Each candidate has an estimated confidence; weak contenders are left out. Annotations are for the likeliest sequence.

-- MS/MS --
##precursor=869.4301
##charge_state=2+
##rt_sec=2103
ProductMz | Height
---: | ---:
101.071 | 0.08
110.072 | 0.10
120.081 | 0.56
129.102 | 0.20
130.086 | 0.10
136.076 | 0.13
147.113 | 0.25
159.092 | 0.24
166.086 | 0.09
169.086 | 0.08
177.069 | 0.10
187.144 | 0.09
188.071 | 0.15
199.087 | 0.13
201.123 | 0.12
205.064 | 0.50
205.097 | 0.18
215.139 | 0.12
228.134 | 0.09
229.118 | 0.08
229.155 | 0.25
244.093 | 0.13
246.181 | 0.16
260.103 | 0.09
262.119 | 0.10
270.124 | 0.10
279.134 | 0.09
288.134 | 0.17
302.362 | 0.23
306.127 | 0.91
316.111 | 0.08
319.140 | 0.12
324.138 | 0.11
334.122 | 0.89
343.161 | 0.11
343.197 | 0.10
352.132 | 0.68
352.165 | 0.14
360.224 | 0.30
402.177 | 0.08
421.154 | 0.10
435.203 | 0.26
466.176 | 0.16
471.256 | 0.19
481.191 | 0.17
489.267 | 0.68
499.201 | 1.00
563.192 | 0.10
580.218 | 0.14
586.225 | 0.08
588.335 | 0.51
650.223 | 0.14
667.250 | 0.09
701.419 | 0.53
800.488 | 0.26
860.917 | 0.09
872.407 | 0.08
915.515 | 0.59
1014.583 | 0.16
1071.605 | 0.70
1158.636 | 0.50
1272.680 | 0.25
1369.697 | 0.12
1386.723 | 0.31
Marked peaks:
y1 +K 147.113
y2 +V 246.181
y3 +N 360.224
y4 +E 489.267
y5 +V 588.335
y6 +L 701.419
y7 +V 800.488
y8 +D 915.515
y9 +V 1014.583
y10 +G 1071.605
y11 +S 1158.636
y12 +N 1272.680
y13 +N 1386.723
b2 +M[+15.9949]G 205.064
b3 +F 352.132
b4 +N 466.176
b5 +N 580.218
b6 +S 667.250
y1-H2O 129.102
y1-NH3 130.086
y2-NH3 229.155
y3-NH3 343.197
y4-H2O 471.256
y13-NH3 1369.697
b3-CH4SO 288.134
b3-H2O 334.122
b4-CH4SO 402.177
b5-NH3 563.192
b6-NH3 650.223
a2 177.069
a3 324.138
precursor-NH3^2 860.917
internal-VE-CO 201.123
internal-GF 205.097
internal-VE 229.118
internal-EN 244.093
internal-FN 262.119
internal-GFN 319.140
internal-VEN 343.161
immonium F 120.081
Peptide call: M[+15.9949]GFNNSGVDVLVENVK (confident, 99%)
Chemical formula: C74H120N20O26S | Theoretical neutral mass: 1736.8403 Da | Cleavages seen: 14 of 15 | From protein: Dihydroorotate dehydrogenase (quinone) (pyrD, Q5ZUH7) | Position in protein: 107-122 | Protein's organism: Legionella pneumophila | Observed mass: 1736.846 Da | Order not shown by the fragments: M1-G2

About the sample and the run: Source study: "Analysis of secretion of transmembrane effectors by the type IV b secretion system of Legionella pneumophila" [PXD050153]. The sample under study is from Legionella pneumophila. Cleavage enzyme: trypsin. The instrument in this experiment was Q Exactive; ions were fragmented by HCD.